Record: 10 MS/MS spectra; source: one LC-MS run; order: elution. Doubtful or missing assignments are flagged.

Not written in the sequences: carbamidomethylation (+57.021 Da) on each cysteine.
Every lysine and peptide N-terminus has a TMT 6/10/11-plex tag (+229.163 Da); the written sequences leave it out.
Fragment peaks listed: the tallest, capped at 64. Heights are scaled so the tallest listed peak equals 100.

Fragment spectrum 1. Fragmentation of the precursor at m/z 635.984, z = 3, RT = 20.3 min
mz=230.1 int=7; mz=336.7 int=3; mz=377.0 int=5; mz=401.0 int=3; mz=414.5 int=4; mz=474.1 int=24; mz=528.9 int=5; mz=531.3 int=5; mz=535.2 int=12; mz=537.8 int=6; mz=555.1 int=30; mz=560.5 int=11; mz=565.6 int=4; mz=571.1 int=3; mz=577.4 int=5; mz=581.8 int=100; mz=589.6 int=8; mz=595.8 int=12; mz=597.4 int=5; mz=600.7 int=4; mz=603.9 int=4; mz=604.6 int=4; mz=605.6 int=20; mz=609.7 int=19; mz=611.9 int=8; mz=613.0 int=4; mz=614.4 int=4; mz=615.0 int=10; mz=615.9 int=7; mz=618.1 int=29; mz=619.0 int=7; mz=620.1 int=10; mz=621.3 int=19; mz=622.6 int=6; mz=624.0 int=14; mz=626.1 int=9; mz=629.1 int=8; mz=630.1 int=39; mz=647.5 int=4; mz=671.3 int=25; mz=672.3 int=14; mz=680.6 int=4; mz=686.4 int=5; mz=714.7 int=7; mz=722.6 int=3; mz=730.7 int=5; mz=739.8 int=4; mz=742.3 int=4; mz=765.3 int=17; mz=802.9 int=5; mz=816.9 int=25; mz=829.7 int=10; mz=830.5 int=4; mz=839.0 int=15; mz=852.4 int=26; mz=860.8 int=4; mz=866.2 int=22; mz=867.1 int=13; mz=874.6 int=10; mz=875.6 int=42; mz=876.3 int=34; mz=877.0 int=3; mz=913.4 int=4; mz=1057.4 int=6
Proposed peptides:
#1 FTGHCSCRPGVSGVR: 0.98
Mods: only the fixed ones
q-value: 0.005
From protein: Laminin subunit beta-2 (LAMB2, P55268)
Location: 1158-1172
Order not shown by the fragments: H4-C5, S6-R8, P9-G13
Annotated peaks: 630.1 (p-H2O^3), 618.1 (b8^2 or y11^2), 816.9 (b13^2), 671.3 (y7), 866.2 (b14^2), 765.3 (y14^2), 535.2 (b3), 714.7 (y13^2), 537.8 (y10^2)

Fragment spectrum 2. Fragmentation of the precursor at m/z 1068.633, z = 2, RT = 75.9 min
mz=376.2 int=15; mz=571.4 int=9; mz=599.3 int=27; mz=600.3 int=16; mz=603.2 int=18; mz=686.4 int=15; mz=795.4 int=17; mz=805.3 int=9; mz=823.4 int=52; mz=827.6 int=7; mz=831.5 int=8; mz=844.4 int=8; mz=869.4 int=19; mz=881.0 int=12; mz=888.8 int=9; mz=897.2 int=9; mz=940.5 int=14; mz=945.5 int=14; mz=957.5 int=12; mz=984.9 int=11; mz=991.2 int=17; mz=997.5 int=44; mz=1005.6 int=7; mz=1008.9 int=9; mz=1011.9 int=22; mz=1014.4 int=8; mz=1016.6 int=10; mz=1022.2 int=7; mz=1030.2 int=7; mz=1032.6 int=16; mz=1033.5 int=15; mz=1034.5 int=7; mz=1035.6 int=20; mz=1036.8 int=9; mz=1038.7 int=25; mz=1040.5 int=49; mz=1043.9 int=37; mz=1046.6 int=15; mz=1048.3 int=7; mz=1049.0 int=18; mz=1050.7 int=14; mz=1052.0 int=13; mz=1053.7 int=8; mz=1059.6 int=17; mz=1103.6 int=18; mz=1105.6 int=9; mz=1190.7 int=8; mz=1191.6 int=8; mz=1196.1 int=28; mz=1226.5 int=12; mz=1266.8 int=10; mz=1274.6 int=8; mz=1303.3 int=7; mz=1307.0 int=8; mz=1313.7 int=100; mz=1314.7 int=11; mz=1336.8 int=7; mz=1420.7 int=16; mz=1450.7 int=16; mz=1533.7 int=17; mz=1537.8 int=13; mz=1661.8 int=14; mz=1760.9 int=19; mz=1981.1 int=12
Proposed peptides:
#1 LQQSHPLSATQIQVK: 0.99
Mods: only the fixed ones
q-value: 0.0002
From protein: Spectrin alpha chain, non-erythrocytic 1 (SPTAN1, Q13813)
Location: 321-335
Order not shown by the fragments: L1-Q3, P6-L7
Annotated peaks: 1313.7 (y10), 823.4 (b5), 599.3 (b3), 1760.9 (b14), 603.2 (y3), 1103.6 (y8), 1533.7 (b12), 795.4 (a5), 1059.6 (p-H2O^2), 1450.7 (y11), 1420.7 (b11), 686.4 (b4), 376.2 (y1), 945.5 (y6), 1661.8 (b13), 1537.8 (y12), 881.0 (b14^2), 1314.7 (y10 13C), 1016.6 (y7), 571.4 (a3), 805.3 (b5-H2O), 1191.6 (b9), 1274.6 (b10-H2O), 844.4 (y5), 831.5 (b13^2), 827.6 (y5-NH3), 1005.6 (a7)

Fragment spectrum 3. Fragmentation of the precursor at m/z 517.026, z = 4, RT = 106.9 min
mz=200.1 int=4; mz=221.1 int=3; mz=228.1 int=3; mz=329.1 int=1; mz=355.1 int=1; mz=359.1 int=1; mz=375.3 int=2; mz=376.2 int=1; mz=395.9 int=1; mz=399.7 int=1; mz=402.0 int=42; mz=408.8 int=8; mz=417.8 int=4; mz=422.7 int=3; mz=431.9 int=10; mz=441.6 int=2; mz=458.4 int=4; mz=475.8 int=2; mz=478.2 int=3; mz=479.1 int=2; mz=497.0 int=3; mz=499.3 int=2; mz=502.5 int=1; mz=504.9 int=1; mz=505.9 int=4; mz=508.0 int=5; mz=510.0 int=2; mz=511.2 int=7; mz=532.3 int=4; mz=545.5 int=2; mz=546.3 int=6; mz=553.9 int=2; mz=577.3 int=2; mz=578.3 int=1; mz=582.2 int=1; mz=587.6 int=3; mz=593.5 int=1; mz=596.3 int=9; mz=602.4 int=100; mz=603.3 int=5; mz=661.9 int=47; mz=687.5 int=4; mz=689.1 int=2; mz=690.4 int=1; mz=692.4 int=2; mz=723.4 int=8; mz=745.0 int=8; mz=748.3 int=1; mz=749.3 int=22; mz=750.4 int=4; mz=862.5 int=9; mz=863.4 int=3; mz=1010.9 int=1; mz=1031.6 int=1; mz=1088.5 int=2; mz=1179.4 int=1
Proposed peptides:
#1 FTVDGIPYFVDHNRR: 0.90
Mods: only the fixed ones
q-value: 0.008
From protein: E3 ubiquitin-protein ligase Itchy homolog (ITCH, Q96J02)
Location: 488-502
Order not shown by the fragments: F1-T2, Y8-R15
Annotated peaks: 602.4 (y9^2), 402.0 (y9^3), 749.3 (b5), 431.9 (b6^2), 862.5 (b6), 745.0 (y12^2), 750.4 (b5 13C), 687.5 (y11^2), 497.0 (y12^3), 478.2 (b2), 863.4 (b6 13C), 577.3 (b3), 553.9 (y8^2), 578.3 (b3 13C)

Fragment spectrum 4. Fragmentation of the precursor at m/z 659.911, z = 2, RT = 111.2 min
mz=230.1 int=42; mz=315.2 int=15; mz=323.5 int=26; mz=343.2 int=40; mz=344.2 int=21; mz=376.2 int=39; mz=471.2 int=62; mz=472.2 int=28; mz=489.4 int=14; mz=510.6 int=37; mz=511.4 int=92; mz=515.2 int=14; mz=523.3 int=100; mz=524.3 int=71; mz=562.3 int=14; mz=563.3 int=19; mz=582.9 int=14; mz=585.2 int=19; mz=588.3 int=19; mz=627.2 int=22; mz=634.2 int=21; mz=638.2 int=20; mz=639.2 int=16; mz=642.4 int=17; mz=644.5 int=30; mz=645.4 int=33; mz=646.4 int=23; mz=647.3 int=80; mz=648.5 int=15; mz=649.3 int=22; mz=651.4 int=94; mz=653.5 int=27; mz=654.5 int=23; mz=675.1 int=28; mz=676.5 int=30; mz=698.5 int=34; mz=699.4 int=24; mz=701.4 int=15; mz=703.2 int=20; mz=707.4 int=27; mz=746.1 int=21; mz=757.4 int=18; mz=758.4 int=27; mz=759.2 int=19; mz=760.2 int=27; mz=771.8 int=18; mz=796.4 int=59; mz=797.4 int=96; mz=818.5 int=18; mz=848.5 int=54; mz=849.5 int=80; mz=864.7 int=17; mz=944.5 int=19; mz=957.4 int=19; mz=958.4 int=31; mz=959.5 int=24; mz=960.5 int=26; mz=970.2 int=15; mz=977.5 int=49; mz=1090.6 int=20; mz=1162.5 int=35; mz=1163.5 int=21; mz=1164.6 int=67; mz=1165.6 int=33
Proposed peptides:
#1 LTAEIWK: 0.55
#2 LQPLDFK: 0.20
The evidence is split between these peptides.
Annotated peaks for the first candidate: 343.2 (b1), 376.2 (y1), 644.5 (b4), 675.1 (y3), 757.4 (b5), 315.2 (a1), 562.3 (y2), 515.2 (b3)

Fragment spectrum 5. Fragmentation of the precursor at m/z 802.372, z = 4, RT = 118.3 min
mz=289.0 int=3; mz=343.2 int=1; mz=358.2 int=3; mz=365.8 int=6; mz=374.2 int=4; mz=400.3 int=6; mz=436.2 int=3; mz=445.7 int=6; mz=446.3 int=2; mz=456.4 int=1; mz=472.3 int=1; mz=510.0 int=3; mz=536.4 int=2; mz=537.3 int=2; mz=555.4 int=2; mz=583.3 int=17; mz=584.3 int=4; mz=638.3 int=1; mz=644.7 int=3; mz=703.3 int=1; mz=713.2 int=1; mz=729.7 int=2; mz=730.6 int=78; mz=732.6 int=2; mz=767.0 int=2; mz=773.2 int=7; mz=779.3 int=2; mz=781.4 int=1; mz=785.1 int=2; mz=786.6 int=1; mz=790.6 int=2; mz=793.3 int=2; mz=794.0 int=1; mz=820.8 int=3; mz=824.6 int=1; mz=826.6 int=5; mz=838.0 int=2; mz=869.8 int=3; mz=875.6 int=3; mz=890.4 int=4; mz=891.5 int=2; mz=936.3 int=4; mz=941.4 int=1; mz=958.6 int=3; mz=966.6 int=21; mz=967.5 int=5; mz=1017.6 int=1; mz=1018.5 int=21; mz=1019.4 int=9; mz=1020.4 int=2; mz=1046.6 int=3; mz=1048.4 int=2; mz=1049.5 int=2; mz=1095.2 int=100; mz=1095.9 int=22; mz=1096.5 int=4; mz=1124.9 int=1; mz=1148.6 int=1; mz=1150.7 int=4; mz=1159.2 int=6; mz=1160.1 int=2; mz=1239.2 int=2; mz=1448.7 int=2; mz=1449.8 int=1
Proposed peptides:
#1 GAPQFCQPCPCPLPHLANFAESCYR: 0.90
Mods: only the fixed ones
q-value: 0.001
From protein: Laminin subunit alpha-4 (LAMA4, Q16363)
Location: 124-148
Order not shown by the fragments: G1-A2, P3-Q4, P8-C9, P10-R25
Annotated peaks: 1095.2 (y18^2), 730.6 (y18^3), 966.6 (y16^2), 1018.5 (b7), 583.3 (b4), 1019.4 (b7 13C), 1159.2 (y19^2), 890.4 (b6), 584.3 (b4 13C), 358.2 (b2), 1239.2 (y20^2), 891.5 (b6 13C)

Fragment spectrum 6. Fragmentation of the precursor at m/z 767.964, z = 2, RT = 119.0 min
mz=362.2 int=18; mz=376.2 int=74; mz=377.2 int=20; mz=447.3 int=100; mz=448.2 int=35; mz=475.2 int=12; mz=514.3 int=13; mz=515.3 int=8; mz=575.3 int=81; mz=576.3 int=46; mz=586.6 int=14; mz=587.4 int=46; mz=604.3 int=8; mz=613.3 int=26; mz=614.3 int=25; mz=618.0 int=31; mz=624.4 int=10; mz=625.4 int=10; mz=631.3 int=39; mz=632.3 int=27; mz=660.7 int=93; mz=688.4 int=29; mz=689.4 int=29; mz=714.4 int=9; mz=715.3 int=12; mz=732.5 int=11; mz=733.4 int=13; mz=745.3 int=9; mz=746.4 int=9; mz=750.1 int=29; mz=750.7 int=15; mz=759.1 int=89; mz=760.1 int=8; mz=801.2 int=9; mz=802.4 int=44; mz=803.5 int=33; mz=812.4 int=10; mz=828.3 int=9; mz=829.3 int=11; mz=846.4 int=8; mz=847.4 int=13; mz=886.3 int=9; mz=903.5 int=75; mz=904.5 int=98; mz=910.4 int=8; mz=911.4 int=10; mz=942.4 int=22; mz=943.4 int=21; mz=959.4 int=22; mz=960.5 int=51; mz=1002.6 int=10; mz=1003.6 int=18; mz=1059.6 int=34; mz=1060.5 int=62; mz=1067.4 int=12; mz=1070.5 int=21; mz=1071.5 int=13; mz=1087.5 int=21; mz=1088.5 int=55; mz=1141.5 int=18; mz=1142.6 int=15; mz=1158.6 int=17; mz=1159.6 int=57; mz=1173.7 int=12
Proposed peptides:
#1 AM(ox)LAGSARRK: 0.85
Mods: oxidation on M2
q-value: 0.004
From protein: Myozenin-3 (MYOZ3, Q8TDC0)
Location: 72-81
Order not shown by the fragments: L3-A4, S6-A7
Annotated peaks: 759.1 (p-H2O^2), 903.5 (y6), 376.2 (y1), 1159.6 (b9), 618.0 (y9^2), 688.4 (y3), 632.3 (b4), 1087.5 (y8), 377.2 (y1 13C), 1003.6 (b8), 1141.5 (b9-H2O), 847.4 (b7), 514.3 (y2-H2O), 846.4 (y5), 604.3 (a4)

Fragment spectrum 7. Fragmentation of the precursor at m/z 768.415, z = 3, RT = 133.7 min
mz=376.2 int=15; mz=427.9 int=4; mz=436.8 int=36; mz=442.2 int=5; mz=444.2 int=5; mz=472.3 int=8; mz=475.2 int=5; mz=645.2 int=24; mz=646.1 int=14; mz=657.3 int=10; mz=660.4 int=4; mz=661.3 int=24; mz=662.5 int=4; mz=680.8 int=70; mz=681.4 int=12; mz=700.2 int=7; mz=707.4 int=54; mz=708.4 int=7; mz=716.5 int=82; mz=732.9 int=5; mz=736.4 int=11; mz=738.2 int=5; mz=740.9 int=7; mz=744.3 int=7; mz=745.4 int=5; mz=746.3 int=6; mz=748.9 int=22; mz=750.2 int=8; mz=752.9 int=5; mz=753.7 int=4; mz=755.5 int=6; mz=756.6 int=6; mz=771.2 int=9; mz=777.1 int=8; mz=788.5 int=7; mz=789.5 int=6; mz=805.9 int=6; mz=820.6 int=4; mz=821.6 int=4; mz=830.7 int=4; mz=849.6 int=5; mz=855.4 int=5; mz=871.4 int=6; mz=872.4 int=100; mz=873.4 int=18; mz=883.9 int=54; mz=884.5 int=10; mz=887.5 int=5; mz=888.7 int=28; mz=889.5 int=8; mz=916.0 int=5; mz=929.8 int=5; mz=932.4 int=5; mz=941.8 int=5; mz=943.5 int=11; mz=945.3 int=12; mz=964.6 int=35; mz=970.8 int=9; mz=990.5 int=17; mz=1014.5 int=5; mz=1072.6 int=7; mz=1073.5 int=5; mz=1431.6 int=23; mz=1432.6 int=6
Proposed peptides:
#1 GGGFLPMTPMAAAPEGNVK: 0.99
Mods: only the fixed ones
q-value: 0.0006
From protein: Inositol 1,4,5-trisphosphate-gated calcium channel ITPR1 (ITPR1, Q14643)
Location: 948-966
Order not shown by the fragments: G1-L5, P6-T8, P9-A11, P14-N17
Annotated peaks: 872.4 (y6), 716.5 (b13^2), 680.8 (b12^2), 707.4 (b13-H2O^2), 436.8 (y6^2), 964.6 (b18^2), 645.2 (b11^2), 661.3 (b5), 1431.6 (b13), 873.4 (y6 13C), 990.5 (b8), 376.2 (y1), 943.5 (y7), 657.3 (y11^2), 472.3 (y7^2), 1432.6 (b13 13C), 871.4 (b7-H2O), 475.2 (y2), 855.4 (y6-NH3), 1014.5 (y8), 662.5 (b5 13C)

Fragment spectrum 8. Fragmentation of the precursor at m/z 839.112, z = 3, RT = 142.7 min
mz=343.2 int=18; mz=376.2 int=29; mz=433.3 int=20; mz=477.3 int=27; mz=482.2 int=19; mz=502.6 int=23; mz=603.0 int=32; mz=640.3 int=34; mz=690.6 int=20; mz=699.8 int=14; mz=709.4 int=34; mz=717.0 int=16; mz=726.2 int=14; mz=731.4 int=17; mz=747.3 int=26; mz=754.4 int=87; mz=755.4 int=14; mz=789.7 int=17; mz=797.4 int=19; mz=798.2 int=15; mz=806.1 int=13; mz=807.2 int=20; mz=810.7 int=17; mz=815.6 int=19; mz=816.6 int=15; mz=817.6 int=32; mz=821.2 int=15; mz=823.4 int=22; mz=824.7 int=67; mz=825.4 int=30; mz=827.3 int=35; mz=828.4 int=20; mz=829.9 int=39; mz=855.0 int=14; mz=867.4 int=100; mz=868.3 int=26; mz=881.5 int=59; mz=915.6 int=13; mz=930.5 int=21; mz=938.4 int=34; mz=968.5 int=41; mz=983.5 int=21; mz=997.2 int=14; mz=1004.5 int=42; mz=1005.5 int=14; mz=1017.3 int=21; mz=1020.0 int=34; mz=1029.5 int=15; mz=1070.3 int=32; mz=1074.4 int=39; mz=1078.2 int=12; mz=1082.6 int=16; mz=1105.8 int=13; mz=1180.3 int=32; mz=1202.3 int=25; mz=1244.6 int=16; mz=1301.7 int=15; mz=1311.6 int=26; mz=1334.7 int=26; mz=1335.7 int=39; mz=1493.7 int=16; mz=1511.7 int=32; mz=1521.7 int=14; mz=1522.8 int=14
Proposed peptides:
#1 HDMLAWVNDSLHLNYTK: 0.99
Mods: only the fixed ones
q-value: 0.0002
From protein: Microtubule-associated protein RP/EB family member 3 (MAPRE3, Q9UPY8)
Location: 18-34
Order not shown by the fragments: H1-D2, M3-L4, N8-D9
Annotated peaks: 867.4 (y5), 754.4 (y4), 824.7 (b12^2), 881.5 (b13^2), 1004.5 (y6), 1020.0 (b15^2), 640.3 (y3), 938.4 (b14^2), 603.0 (y8^2), 1070.3 (b16^2), 1511.7 (b11), 376.2 (y1), 477.3 (y2), 868.3 (y5 13C), 747.3 (b11-H2O^2), 1311.6 (b9), 983.5 (b6), 797.4 (b5), 482.2 (b2), 1082.6 (b7), 1493.7 (b11-H2O), 1301.7 (y9-H2O), 1005.5 (y6 13C), 755.4 (y4 13C), 726.2 (b4), 699.8 (b10^2)

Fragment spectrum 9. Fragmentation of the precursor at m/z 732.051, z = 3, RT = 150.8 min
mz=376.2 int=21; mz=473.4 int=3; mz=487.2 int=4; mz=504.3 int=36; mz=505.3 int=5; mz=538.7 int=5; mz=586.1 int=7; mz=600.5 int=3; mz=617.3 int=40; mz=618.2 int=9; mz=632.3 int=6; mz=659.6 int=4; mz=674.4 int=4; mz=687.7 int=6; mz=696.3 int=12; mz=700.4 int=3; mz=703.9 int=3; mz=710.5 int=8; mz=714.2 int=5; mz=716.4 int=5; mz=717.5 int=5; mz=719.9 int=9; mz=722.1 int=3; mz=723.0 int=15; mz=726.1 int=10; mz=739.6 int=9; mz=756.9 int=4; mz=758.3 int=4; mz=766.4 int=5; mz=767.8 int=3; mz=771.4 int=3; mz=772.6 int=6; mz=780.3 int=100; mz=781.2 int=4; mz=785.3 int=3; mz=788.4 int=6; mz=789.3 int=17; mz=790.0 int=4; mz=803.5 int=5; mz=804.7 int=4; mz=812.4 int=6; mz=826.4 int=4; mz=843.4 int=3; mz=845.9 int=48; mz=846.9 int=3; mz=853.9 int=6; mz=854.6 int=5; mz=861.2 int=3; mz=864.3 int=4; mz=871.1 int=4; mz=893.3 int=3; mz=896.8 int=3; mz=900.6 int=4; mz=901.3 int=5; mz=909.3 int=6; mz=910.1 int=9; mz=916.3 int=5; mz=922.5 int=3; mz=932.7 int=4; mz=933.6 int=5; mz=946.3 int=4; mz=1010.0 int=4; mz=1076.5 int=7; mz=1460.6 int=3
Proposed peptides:
#1 LEAMNQCWESVLQK: 0.99
Mods: only the fixed ones
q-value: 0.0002
From protein: Microtubule-actin cross-linking factor 1, isoforms 6/7 (MACF1, O94854)
Location: 2433-2446
Order not shown by the fragments: L1-A3, Q6-C7, W8-E9
Annotated peaks: 780.3 (b11-H2O^2), 845.9 (b12^2), 617.3 (y3), 504.3 (y2), 376.2 (y1), 789.3 (b11^2), 696.3 (b9^2), 726.1 (p-H2O^3), 739.6 (b10^2), 910.1 (b13^2), 618.2 (y3 13C), 1076.5 (b7), 788.4 (b5), 538.7 (b7^2), 505.3 (y2 13C), 803.5 (y5), 674.4 (b4), 826.4 (y11^2), 1460.6 (b10-H2O), 771.4 (b5-NH3), 703.9 (y9^2)

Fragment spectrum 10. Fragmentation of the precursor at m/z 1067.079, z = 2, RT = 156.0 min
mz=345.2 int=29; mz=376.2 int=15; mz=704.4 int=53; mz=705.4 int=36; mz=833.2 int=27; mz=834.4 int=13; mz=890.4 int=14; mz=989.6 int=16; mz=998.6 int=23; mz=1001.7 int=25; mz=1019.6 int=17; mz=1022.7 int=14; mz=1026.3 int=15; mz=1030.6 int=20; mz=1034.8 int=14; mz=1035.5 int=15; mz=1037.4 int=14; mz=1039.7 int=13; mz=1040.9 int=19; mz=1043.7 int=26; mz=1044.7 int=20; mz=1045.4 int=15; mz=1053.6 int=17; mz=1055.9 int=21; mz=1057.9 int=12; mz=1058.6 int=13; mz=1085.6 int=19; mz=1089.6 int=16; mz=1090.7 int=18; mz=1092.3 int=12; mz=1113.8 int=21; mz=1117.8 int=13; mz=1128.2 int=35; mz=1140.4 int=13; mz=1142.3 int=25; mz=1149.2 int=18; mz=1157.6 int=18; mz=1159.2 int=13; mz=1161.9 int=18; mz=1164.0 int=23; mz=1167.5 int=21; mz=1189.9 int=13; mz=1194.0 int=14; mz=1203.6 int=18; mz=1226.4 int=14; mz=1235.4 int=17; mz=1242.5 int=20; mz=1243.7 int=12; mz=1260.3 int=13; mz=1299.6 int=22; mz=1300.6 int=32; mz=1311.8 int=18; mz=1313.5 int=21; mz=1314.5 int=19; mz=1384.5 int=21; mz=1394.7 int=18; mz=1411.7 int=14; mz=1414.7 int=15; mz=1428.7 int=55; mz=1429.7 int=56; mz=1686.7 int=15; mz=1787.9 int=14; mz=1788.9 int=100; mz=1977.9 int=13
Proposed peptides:
#1 DFLLDEANGLLPDDK: 0.40
#2 GAGTGGLGLTVEGPCEAK with an M+1 precursor: 0.05
The evidence is split between these peptides.
Annotated peaks for the first candidate: 1788.9 (y14), 1300.6 (y10), 345.2 (b1), 833.2 (b5), 1299.6 (b10-H2O), 376.2 (y1), 834.4 (b5 13C), 1057.9 (p-H2O^2)

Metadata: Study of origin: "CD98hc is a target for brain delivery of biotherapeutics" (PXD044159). The origin of the sample is Homo sapiens. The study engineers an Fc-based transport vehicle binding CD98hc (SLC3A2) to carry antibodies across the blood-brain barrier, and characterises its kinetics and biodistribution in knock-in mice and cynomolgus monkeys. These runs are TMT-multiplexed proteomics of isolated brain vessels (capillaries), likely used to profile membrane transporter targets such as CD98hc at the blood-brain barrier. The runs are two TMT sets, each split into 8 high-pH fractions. Protein digestion was performed with trypsin. MS instrument: Orbitrap Fusion | fragmentation: CID. The fragment scans are low resolution (about ±0.5 m/z).